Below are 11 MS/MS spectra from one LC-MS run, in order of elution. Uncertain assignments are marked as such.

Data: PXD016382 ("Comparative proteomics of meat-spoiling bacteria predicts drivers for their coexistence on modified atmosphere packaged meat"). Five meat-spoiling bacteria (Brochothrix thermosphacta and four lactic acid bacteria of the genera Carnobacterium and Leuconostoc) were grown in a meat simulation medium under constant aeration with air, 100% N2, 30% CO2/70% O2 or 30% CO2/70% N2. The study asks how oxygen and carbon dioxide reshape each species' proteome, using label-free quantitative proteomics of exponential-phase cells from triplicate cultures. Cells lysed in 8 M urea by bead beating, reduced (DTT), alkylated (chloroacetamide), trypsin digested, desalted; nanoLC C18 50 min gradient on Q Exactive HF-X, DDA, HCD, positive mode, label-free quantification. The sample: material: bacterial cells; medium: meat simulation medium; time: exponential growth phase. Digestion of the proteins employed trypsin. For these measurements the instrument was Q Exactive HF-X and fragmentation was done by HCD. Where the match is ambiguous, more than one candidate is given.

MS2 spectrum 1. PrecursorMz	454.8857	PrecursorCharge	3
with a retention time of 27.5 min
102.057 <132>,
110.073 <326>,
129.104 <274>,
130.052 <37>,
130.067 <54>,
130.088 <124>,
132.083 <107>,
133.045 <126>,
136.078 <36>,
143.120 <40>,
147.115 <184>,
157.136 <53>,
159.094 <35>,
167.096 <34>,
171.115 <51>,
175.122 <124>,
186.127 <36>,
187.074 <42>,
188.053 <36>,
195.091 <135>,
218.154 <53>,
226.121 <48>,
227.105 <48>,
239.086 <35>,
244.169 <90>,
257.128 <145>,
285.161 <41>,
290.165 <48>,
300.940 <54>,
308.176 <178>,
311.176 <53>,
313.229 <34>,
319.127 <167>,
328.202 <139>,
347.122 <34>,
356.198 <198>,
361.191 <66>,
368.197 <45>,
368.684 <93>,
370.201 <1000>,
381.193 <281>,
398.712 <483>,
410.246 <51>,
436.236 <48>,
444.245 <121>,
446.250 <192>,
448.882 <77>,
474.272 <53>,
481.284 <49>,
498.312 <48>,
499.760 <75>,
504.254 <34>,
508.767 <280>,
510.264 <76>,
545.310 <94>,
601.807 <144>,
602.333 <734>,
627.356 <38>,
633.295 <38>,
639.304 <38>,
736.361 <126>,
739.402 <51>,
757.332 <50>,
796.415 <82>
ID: C(+57.02)WENRNENIK, probability 0.80
Ion assignments:
* 508.767 = y8^2
* 129.104 = y1-18
* 147.115 = y1
* 319.127 = a2
* 601.807 = y9^2
* 102.057 = imm. E
* 133.045 = a1
* 130.088 = y1-17
* 444.245 = y7^2
* 448.882 = parent-18^3
* 499.760 = y8-18^2
* 159.094 = imm. W
* 347.122 = b2

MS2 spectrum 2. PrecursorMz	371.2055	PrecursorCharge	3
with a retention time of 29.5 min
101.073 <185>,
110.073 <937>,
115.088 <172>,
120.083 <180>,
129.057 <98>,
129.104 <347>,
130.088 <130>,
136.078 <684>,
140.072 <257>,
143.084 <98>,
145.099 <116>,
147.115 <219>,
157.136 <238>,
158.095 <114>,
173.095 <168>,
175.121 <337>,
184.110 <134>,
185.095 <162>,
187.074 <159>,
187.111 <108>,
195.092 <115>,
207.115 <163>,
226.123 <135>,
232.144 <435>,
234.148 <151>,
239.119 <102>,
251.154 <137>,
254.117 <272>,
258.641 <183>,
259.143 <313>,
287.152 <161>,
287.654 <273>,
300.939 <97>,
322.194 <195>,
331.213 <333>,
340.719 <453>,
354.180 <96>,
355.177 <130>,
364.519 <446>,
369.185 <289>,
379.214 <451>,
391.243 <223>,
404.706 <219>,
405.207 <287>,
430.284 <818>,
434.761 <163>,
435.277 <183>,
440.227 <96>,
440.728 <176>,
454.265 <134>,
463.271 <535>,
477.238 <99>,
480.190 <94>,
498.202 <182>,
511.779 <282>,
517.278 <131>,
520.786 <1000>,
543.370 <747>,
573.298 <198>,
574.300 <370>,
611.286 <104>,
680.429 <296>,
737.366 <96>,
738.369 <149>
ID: unassigned

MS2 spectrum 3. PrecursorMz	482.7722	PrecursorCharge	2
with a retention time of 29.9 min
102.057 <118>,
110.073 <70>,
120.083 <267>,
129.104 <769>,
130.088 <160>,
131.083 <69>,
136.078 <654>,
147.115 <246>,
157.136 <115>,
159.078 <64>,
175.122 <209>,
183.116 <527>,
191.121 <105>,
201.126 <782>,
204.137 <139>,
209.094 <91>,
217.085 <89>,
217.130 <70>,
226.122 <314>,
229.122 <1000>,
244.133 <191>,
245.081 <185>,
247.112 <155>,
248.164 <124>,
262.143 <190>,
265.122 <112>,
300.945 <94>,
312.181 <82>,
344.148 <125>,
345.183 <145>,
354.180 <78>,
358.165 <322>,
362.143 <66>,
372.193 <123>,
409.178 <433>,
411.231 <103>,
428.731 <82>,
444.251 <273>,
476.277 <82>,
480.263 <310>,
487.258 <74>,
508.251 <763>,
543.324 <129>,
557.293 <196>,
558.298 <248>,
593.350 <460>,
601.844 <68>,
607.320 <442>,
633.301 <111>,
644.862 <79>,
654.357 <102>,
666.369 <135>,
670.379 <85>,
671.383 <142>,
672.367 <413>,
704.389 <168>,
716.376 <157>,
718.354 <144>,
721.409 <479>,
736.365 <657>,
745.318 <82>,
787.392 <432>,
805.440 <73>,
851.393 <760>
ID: DKQIAFSR, probability 0.70
Ion assignments:
* 721.409 = y6
* 593.350 = y5
* 226.122 = b2-18
* 480.263 = y4
* 120.083 = imm. F
* 175.122 = y1
* 244.133 = b2
* 704.389 = y6-17
* 372.193 = b3
* 354.180 = b3-18
Likely co-fragmented peptide: LDEVVM(+15.99)DK (2+), giving y1 147.115, b2 229.122, y2 262.143, b3 358.165, y3 409.178, y4 508.251, y5 607.320, y6 736.365, y7 851.393

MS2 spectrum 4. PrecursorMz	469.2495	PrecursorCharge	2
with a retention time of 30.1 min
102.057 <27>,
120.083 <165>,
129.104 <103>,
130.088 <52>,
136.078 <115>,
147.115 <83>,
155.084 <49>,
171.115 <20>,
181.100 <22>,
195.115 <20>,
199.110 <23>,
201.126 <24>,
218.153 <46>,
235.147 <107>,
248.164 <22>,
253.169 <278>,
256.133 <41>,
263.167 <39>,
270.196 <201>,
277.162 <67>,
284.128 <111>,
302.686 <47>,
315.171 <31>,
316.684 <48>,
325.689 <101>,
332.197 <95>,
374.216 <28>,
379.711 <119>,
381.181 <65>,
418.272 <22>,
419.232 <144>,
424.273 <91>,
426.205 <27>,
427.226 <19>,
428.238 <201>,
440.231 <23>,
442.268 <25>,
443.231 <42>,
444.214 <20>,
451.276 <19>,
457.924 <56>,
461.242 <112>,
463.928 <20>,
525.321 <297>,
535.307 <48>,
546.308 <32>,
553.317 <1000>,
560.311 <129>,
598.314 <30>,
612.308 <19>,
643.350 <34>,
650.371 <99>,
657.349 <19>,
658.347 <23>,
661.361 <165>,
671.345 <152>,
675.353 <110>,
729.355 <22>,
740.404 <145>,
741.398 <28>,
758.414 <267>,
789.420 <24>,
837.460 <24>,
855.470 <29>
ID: YVESLNGR, probability 0.25; FNQEGLTK at M+1, probability 0.15
Ion assignments (top candidate):
* 136.078 = imm. Y
* 675.353 = y6
* 235.147 = a2
* 546.308 = y5

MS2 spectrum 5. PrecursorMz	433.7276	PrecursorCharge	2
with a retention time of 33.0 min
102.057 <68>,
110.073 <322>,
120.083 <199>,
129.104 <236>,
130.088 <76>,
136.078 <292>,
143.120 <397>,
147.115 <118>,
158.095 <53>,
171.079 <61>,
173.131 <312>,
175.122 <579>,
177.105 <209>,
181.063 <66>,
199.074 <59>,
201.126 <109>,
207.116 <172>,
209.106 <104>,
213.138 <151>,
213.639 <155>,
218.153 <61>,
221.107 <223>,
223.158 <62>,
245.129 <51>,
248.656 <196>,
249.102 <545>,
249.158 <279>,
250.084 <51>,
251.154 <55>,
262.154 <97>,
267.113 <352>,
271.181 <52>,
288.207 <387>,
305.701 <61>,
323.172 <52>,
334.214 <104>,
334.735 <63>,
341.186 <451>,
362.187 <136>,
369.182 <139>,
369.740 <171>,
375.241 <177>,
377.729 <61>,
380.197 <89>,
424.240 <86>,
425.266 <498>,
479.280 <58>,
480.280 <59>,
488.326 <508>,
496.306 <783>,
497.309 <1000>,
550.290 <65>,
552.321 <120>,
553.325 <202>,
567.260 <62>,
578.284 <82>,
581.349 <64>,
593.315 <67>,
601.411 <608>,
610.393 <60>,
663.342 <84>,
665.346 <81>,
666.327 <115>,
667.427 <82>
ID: unknown

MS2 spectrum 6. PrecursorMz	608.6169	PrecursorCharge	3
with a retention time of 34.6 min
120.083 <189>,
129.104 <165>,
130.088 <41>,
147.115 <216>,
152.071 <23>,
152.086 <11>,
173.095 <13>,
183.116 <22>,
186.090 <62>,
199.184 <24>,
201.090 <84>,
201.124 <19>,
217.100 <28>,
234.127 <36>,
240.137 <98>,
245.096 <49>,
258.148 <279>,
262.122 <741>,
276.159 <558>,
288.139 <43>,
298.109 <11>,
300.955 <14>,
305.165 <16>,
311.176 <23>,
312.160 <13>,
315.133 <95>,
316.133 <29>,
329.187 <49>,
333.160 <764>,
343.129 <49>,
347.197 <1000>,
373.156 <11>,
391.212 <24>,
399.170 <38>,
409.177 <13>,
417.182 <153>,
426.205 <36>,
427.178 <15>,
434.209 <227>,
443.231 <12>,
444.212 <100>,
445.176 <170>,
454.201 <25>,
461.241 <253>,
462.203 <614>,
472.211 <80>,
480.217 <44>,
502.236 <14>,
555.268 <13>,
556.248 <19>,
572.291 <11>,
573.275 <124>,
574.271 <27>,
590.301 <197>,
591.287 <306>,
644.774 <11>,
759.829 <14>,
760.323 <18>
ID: no peptide assigned

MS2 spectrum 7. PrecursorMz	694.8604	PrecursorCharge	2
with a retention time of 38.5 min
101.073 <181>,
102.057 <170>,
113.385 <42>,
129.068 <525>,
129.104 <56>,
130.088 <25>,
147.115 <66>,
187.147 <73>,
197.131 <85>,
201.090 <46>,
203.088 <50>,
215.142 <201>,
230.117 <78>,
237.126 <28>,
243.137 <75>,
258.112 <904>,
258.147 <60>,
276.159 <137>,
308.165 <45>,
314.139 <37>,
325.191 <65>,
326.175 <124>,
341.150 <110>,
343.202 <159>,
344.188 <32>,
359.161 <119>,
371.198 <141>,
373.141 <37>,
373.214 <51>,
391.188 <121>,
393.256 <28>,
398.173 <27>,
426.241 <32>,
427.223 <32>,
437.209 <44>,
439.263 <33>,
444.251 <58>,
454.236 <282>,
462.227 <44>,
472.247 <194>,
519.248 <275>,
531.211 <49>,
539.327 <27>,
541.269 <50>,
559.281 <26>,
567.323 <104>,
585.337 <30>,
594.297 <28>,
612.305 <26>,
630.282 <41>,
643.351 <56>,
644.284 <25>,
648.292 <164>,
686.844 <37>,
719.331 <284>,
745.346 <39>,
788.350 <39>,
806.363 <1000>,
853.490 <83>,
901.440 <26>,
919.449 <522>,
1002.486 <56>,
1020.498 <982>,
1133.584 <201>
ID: no reliable match

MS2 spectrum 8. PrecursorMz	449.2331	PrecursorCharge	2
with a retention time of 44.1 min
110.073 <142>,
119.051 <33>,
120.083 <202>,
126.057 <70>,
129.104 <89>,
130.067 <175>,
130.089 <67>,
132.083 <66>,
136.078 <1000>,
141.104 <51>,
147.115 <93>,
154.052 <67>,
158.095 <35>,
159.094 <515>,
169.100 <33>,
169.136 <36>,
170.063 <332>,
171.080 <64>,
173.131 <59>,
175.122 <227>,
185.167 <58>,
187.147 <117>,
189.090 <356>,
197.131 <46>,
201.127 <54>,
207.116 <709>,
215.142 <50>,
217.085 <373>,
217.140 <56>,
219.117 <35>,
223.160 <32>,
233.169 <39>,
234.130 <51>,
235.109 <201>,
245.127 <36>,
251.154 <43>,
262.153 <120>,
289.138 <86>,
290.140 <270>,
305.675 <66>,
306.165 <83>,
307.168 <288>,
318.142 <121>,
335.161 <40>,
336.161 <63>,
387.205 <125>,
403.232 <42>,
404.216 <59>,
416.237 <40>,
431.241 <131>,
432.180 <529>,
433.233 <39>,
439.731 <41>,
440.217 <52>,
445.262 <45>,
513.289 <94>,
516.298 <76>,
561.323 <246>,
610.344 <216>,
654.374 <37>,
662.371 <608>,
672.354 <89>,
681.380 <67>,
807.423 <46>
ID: not identified

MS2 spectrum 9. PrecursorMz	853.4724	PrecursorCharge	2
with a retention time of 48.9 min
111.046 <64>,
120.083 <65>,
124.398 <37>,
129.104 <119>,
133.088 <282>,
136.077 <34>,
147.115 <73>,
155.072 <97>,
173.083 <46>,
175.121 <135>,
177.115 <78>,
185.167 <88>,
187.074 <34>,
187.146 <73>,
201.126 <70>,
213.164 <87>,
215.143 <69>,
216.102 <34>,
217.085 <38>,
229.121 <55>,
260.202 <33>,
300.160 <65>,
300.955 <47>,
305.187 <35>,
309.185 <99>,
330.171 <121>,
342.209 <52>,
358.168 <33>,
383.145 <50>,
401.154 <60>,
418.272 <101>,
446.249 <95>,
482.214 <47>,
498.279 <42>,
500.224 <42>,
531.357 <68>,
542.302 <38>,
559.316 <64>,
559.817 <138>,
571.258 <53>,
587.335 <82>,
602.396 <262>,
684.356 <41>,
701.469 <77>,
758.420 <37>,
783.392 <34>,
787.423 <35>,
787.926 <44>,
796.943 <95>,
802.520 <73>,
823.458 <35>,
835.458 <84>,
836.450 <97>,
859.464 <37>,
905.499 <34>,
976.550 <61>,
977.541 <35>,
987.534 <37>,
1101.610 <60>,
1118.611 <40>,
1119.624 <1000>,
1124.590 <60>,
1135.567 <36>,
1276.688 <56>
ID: unassigned

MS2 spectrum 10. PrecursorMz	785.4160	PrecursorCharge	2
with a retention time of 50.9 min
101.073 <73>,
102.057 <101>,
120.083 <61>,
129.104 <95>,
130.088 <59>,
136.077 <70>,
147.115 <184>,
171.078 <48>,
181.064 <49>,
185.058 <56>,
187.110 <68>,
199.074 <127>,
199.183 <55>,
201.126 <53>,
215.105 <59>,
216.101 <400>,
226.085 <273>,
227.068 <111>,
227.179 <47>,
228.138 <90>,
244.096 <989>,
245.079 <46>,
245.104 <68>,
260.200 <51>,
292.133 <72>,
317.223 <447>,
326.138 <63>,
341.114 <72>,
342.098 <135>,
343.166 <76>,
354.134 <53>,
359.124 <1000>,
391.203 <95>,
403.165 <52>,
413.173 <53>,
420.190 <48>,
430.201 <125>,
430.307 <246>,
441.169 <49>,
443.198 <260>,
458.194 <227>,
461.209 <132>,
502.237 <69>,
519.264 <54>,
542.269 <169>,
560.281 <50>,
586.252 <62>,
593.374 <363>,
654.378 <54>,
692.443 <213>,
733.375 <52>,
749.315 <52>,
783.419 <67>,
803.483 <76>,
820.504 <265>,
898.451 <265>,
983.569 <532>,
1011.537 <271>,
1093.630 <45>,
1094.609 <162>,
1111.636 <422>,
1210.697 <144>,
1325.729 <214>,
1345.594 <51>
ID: unassigned

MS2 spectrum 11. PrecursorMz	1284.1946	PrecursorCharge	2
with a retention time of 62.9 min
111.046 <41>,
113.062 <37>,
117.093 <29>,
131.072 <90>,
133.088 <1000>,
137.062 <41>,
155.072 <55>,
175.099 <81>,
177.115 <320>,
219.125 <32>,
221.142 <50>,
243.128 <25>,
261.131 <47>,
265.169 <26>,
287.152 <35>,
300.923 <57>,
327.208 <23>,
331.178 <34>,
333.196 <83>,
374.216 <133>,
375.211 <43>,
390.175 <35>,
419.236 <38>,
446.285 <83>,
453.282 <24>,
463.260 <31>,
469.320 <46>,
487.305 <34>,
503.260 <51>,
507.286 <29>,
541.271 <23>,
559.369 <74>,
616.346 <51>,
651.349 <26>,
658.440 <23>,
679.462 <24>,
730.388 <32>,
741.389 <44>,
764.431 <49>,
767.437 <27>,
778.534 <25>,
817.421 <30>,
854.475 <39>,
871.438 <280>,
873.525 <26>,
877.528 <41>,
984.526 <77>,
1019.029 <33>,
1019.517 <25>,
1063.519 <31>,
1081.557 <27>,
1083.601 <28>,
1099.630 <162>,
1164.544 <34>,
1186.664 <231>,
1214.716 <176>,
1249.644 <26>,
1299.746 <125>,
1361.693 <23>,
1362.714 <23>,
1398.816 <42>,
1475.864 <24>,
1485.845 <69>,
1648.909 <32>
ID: no peptide assigned